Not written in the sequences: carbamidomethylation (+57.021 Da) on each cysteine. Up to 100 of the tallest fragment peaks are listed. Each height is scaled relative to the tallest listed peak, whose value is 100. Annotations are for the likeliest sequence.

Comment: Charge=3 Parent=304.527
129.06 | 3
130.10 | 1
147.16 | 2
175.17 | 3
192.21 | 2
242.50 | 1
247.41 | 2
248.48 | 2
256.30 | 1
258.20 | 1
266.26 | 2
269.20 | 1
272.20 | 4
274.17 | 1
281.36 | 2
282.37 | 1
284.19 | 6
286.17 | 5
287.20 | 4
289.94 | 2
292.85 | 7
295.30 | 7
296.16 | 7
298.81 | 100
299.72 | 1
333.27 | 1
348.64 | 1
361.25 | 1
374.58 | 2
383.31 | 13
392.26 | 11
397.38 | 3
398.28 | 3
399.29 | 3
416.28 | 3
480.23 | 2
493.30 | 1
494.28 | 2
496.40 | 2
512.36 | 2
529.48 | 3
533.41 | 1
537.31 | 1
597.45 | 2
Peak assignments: 284.19 [y2 +HK]; 383.31 [y3 +V]; 392.26 [y7²⁺]; 416.28 [b4]; 529.48 [b5 +L]; 399.29 [b4-NH3]; 298.81 [p-H2O³⁺]
Suggested sequence: KSVTLVHK (prob. 99%)
Elemental formula: C41H74N12O11; Theoretical neutral mass: 910.5600 Da; Bonds covered: 4 of 7; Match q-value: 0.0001; Source protein: Isocitrate dehydrogenase [NADP] (icd, P39126); Position in protein: 214-221; Observed mass: 910.559 Da; Order not fixed by the main ion series: S2-T4, H7-K8

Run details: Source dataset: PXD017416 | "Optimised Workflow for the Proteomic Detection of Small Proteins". Derived from Bacillus subtilis subsp. subtilis str. 168. Experimental condition: strain: 168 trp+; material: cells; extract: trypsin digest; method: LTQ Orbitrap Elite, CID. Protein cleavage by trypsin. Fragmented by CID. The fragment scans are low resolution (about ±0.5 m/z).